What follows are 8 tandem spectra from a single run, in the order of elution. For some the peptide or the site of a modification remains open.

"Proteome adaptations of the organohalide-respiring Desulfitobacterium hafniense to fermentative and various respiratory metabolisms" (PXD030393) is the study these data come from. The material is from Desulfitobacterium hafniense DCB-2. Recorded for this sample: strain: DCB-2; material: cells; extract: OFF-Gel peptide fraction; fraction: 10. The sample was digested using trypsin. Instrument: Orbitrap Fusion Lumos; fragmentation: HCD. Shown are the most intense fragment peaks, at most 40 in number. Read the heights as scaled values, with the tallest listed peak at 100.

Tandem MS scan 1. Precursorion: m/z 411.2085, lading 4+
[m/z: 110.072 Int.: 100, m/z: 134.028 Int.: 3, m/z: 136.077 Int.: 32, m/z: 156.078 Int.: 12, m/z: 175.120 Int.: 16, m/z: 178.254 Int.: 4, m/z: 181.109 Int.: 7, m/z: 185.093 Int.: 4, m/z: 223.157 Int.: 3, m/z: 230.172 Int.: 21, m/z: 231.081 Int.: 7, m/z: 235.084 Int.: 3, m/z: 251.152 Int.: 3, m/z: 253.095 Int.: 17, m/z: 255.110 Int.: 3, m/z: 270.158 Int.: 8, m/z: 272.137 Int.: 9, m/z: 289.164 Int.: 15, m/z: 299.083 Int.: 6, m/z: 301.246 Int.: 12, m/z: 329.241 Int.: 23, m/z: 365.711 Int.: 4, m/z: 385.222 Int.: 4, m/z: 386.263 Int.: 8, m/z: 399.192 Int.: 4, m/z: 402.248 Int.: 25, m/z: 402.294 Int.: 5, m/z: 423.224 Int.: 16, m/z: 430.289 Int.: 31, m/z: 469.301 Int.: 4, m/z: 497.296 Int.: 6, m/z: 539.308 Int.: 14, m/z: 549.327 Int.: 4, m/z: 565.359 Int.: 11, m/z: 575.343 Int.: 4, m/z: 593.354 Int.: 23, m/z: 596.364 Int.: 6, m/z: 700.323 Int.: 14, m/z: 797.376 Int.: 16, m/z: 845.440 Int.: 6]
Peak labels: no ion series assigned
First choice: no peptide assigned
Neutral mass: 1640.805 Da

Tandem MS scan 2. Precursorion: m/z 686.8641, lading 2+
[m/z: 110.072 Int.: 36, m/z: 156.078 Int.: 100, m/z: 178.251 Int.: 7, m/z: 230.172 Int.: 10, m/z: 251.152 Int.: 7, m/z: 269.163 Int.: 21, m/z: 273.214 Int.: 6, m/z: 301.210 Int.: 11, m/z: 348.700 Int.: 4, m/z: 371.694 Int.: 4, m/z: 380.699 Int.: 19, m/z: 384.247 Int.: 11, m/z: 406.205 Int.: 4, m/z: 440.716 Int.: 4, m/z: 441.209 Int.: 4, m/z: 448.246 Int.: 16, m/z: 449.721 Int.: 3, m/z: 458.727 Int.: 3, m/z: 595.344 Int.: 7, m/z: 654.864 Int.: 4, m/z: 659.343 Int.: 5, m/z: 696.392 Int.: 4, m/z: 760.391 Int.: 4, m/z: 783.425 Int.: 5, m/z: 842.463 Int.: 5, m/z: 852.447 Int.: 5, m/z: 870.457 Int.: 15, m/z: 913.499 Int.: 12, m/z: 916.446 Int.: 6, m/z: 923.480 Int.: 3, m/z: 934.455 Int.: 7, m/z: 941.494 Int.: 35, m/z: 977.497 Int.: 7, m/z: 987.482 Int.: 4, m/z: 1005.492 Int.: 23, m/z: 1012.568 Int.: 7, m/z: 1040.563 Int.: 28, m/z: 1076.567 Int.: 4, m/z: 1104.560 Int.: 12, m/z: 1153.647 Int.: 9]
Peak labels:
156.078 y1
269.163 y2
301.210 b1
448.246 b2
659.343 b4
760.391 b5
934.455 b7
1005.492 b8
1104.560 b9
251.152 y2-H2O
406.205 y8-NH3 2+
384.247 b2-CH4SO
595.344 b4-CH4SO
696.392 b5-CH4SO
783.425 b6-CH4SO
870.457 b7-CH4SO
916.446 b7-H2O
941.494 b8-CH4SO
987.482 b8-H2O
1040.563 b9-CH4SO
1153.647 b10-CH4SO
273.214 a1
977.497 a8
1076.567 a9
654.864 p-CH4SO 2+
110.072 imm H
230.172 cleaved tag
First choice: [+229.1629]-AM[+15.9949]PNTSSAVLH
How sure: 99%
Other contenders: none
Elemental formula: C55[13C]4H98N15[15N]O19S | Explained intensity: 83% | Neutral mass: 1371.714 Da

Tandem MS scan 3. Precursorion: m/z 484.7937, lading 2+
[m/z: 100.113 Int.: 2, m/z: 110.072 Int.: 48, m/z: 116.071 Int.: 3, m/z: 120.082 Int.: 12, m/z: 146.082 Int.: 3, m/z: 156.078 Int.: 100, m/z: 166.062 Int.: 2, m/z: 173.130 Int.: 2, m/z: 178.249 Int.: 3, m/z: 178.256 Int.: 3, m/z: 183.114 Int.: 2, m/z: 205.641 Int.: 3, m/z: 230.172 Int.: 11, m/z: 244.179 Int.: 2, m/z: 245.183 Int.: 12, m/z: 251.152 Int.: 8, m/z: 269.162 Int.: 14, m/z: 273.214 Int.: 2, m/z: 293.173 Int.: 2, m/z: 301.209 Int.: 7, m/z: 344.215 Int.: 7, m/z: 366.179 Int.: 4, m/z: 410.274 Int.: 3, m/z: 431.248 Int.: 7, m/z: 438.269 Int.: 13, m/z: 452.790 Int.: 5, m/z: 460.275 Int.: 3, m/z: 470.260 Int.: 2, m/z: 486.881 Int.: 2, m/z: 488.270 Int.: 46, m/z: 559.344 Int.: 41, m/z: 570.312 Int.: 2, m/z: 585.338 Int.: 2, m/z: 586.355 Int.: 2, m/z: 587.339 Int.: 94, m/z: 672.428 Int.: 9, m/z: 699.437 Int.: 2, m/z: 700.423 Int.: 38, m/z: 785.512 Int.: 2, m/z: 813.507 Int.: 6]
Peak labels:
156.078 y1
269.162 y2
344.215 b1
431.248 b2
488.270 b3
587.339 b4
700.423 b5
813.507 b6
251.152 y2-H2O
470.260 b3-H2O
570.312 b4-NH3
460.275 a3
559.344 a4
672.428 a5
785.512 a6
110.072 imm H
230.172 cleaved tag
First choice: [+229.1629]-NSGVILH
How sure: 99%
Other contenders: none
Elemental formula: C40[13C]4H74N11[15N]O12 | Explained intensity: 83% | Neutral mass: 967.573 Da

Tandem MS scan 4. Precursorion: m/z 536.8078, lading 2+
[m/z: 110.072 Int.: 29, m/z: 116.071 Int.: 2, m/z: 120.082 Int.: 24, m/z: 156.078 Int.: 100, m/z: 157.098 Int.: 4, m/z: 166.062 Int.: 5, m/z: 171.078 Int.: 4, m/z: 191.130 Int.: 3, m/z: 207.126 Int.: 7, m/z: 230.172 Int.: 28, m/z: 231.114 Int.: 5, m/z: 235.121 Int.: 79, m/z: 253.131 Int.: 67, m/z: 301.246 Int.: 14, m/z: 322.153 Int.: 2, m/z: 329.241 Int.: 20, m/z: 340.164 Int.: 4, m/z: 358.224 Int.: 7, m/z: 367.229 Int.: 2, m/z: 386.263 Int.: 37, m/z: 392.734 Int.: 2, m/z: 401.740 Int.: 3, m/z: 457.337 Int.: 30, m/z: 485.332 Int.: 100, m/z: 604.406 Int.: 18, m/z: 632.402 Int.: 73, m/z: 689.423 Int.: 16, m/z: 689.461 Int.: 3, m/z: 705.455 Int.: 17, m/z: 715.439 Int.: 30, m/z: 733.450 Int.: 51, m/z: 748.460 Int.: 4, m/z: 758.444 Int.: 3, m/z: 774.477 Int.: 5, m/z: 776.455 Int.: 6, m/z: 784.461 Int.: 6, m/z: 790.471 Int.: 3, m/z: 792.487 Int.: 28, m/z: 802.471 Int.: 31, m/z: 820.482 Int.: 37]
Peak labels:
156.078 y1
253.131 y2
340.164 y3
329.241 b1
386.263 b2
485.332 b3
632.402 b4
733.450 b5
820.482 b6
235.121 y2-H2O
322.153 y3-H2O
715.439 b5-H2O
802.471 b6-H2O
301.246 a1
457.337 a3
604.406 a4
705.455 a5
792.487 a6
157.098 int GV
110.072 imm H
120.082 imm F
230.172 cleaved tag
First choice: [+229.1629]-VGVFTSPH
How sure: 99%
Other contenders: none
Elemental formula: C47[13C]4H78N11[15N]O13 | Explained intensity: 90% | Neutral mass: 1071.601 Da

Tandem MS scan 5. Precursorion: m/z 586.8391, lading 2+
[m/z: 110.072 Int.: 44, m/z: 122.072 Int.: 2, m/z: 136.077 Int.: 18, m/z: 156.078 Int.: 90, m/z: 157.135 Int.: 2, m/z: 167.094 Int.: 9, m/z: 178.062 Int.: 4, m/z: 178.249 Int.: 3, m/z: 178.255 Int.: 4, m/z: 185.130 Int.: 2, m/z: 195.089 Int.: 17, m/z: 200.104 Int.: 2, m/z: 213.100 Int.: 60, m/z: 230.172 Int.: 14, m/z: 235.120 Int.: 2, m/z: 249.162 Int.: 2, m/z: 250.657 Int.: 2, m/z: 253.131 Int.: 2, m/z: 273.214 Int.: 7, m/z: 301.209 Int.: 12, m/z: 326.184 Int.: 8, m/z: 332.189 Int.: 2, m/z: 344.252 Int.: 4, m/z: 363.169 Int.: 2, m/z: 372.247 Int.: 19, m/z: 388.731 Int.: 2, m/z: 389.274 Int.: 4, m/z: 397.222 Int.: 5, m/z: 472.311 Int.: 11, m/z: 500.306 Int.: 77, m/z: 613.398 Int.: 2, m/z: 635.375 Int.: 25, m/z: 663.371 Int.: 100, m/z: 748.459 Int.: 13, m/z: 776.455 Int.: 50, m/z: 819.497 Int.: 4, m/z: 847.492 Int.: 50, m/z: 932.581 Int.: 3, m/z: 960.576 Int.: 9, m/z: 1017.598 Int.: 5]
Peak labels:
156.078 y1
213.100 y2
326.184 y3
397.222 y4
301.209 b1
372.247 b2
500.306 b3
663.371 b4
776.455 b5
847.492 b6
960.576 b7
1017.598 b8
195.089 y2-H2O
273.214 a1
344.252 a2
472.311 a3
635.375 a4
748.459 a5
819.497 a6
932.581 a7
157.135 int IA-CO
185.130 int IA
200.104 int AQ
363.169 int AQY
110.072 imm H
136.077 imm Y
230.172 cleaved tag
First choice: [+229.1629]-AAQYIALGH
How sure: 99%
Other contenders: none
Elemental formula: C51[13C]4H86N13[15N]O14 | Explained intensity: 94% | Neutral mass: 1171.664 Da

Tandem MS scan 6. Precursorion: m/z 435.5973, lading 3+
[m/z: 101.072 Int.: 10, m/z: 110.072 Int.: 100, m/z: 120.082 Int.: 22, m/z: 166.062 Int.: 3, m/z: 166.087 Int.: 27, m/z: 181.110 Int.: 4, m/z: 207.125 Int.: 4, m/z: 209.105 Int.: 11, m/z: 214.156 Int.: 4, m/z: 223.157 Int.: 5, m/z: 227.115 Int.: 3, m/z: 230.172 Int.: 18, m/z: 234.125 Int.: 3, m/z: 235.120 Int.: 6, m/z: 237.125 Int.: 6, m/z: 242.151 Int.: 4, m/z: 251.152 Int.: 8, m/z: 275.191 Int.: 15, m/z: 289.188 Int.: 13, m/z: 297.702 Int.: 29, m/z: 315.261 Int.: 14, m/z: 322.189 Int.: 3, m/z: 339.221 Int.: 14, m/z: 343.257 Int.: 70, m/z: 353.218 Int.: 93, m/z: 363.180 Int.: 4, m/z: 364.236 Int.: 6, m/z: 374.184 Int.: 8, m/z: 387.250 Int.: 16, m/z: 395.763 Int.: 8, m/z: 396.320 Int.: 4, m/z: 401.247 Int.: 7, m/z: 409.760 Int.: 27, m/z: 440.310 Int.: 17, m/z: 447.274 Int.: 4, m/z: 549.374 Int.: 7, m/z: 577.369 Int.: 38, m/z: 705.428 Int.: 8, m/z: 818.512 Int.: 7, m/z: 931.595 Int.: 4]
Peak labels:
166.087 y1
237.125 y2
374.184 y3
343.257 b1
440.310 b2
577.369 b3
289.188 b3 2+
705.428 b4
353.218 b4 2+
818.512 b5
409.760 b5 2+
931.595 b6
401.247 b5-NH3 2+
315.261 a1
549.374 a3
181.110 int HA-CO
207.125 int PH-CO
209.105 int HA
214.156 int QL-CO
223.157 int LH-CO
235.120 int PH
242.151 int QL
251.152 int LH
322.189 int LHA
363.180 int PHQ
364.236 int LLH
101.072 imm Q
110.072 imm H
120.082 imm F
230.172 cleaved tag
First choice: [+229.1629]-LPHQLLHAF
How sure: 99%
Other contenders: none
Elemental formula: C60[13C]4H98N15[15N]O13 | Explained intensity: 85% | Neutral mass: 1303.770 Da

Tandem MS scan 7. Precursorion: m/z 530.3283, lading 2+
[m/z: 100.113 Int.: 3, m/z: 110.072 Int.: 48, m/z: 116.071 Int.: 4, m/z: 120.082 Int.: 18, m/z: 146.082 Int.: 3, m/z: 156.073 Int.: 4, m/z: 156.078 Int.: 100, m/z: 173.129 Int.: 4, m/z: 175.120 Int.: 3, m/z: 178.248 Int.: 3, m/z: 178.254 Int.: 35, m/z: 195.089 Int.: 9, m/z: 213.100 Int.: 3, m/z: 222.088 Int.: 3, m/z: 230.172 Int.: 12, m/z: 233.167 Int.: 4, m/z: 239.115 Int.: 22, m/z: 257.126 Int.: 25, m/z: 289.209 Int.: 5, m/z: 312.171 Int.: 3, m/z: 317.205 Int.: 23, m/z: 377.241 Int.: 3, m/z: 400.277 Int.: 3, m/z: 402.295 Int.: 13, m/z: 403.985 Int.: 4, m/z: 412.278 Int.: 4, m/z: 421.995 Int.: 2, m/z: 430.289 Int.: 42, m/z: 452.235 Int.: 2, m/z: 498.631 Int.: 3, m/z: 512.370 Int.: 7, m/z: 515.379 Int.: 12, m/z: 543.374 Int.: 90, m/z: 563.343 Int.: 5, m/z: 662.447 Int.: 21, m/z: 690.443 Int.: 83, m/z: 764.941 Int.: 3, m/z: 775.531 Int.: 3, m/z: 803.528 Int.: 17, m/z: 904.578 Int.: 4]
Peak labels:
156.078 y1
257.126 y2
317.205 b1
430.289 b2
543.374 b3
690.443 b4
803.528 b5
904.578 b6
239.115 y2-H2O
412.278 b2-H2O
289.209 a1
402.295 a2
515.379 a3
662.447 a4
775.531 a5
110.072 imm H
120.082 imm F
230.172 cleaved tag
First choice: [+229.1629]-SILFITH
How sure: 99%
Other contenders: none
Elemental formula: C48[13C]4H83N10[15N]O12 | Explained intensity: 83% | Neutral mass: 1058.642 Da

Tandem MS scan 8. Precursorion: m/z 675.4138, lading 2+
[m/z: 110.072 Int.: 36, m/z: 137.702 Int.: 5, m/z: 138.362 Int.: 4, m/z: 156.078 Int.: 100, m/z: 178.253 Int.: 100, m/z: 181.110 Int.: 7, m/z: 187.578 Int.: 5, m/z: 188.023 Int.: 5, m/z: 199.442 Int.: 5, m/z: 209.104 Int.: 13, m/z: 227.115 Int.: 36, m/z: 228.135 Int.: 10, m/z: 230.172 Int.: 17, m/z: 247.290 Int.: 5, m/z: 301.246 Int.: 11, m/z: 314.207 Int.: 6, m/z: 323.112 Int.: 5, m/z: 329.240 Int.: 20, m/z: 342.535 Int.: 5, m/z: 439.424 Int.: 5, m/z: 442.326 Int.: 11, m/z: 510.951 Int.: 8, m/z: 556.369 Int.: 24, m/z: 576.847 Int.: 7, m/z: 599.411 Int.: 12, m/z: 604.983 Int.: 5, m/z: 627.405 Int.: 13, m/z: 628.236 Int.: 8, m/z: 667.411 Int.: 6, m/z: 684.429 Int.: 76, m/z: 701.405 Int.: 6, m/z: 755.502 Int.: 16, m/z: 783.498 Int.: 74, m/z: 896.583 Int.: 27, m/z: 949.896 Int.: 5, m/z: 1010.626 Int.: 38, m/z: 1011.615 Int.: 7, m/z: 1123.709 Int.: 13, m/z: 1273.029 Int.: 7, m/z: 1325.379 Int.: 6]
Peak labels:
156.078 y1
227.115 y2
329.240 b1
442.326 b2
556.369 b3
627.405 b4
684.429 b5
783.498 b6
896.583 b7
1010.626 b8
1123.709 b9
209.104 y2-H2O
301.246 a1
599.411 a4
755.502 a6
228.135 int LN
110.072 imm H
230.172 cleaved tag
First choice: [+229.1629]-VLNAGVLNIAH
How sure: 99%
Other contenders: none
Elemental formula: C58[13C]4H105N16[15N]O16 | Explained intensity: 71% | Neutral mass: 1348.813 Da